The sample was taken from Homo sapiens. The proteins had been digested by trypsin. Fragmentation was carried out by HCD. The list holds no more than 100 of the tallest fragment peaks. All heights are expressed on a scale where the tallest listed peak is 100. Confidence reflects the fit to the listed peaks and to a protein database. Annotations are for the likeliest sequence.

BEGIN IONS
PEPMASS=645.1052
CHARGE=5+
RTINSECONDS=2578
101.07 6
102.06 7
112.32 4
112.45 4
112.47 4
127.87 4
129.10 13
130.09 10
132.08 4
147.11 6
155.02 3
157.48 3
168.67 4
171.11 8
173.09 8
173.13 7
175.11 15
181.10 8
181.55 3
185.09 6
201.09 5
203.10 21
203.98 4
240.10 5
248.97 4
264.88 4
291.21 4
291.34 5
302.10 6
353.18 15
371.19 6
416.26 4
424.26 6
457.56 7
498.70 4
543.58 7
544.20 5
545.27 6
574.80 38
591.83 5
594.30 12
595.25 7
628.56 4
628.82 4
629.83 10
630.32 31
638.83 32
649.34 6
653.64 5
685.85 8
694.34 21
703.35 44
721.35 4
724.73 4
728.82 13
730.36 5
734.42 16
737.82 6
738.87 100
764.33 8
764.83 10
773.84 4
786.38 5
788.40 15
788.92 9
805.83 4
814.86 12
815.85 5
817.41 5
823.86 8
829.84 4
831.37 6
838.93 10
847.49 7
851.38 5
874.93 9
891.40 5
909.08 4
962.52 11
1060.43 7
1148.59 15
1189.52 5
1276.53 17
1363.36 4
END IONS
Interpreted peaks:
- y13++, 738.87
- y12++, 703.35
- y10++, 574.80
- y11++, 638.83
- y11-NH3++, 630.32
- y12-H2O++, 694.34
- b2, 203.10
- b12, 1276.53
- y6, 734.42
- y10, 1148.59
- a2, 175.11
- y14++, 788.40
- b14-H2O++, 728.82
- b16-H2O++, 814.86
- y8, 962.52
- y15++, 838.93
- b15-NH3++, 764.83
- y11-H2O++, 629.83
- internal-TA, 173.09
- b15-H2O++, 764.33
- b16++, 823.86
- internal-VA, 171.11
- y7, 847.49
- E immonium, 102.06
- b11++, 595.25
- b14++, 737.82
- y7++, 424.26
- b2-H2O, 185.09
- Q immonium, 101.07
- internal-DEG, 302.10
- internal-AE, 201.09
- y13-NH3++, 730.36
- y20+++, 721.35
Candidate: TTDEGAKNNEESPTATVAEQGEDITSKKDR [high, 90%]
Formula: C129H213N39O57 | Calculated mass: 3220.4968 Da | Error: -2.2 ppm | Explained intensity: 65% | Backbone bonds with an ion: 14 of 29 | From protein: Peptidyl-prolyl cis-trans isomerase FKBP5 (FKBP5, Q13451) | Protein positions: 2-31 | Residues whose order the peaks leave open: D3-E10, P13-T14, G21-E22, T25-R30